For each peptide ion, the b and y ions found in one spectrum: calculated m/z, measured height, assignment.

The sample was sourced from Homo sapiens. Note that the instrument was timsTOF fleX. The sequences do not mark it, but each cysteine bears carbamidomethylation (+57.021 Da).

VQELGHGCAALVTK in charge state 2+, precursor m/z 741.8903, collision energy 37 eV
- {952.43, 45} (b9)
- {956.50, 24} (y9)
- {1013.52, 20} (y10)
- {1023.47, 90} (b10)
- {1126.60, 100} (y11)
- {1136.55, 90} (b11)

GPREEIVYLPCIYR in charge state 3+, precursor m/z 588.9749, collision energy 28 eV
- {781.42, 100} (b7)
- {944.48, 77} (b8)
- {984.50, 85} (y7)
- {1057.57, 32} (b9)
- {1083.57, 35} (y8)

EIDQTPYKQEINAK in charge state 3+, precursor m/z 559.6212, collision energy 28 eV
- {684.32, 74} (b6)
- {847.38, 100} (b7)
- {975.48, 30} (b8)
- {993.54, 33} (y8)
- {1090.59, 51} (y9)

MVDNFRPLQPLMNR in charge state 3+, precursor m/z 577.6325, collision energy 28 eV
- {487.25, 100} (b8²⁺)
- {630.34, 28} (y5)
- {636.36, 77} (y10²⁺)
- {758.40, 35} (y6)
- {800.42, 25} (y13²⁺)
- {871.48, 17} (y7)
- {968.53, 73} (y8)
- {973.49, 34} (b8)
- {1101.55, 69} (b9)

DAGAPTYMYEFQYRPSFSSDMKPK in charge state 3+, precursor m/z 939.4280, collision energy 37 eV
- {939.41, 100} (b16²⁺)
- {939.46, 30} (y8)
- {1005.47, 6} (y16²⁺)
- {1071.00, 27} (y17²⁺)
- {1099.44, 35} (b10)
- {1123.55, 15} (y10)
- {1152.53, 25} (y18²⁺)
- {1251.58, 35} (y20²⁺)
- {1279.65, 24} (y11)
- {1287.10, 33} (y21²⁺)

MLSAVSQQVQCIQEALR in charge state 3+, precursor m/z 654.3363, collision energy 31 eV
- {730.37, 25} (y12²⁺)
- {845.42, 30} (b8)
- {858.94, 80} (y15²⁺)
- {889.46, 100} (y7)
- {944.49, 55} (b9)
- {1017.51, 59} (y8)
- {1072.55, 66} (b10)
- {1232.58, 58} (b11)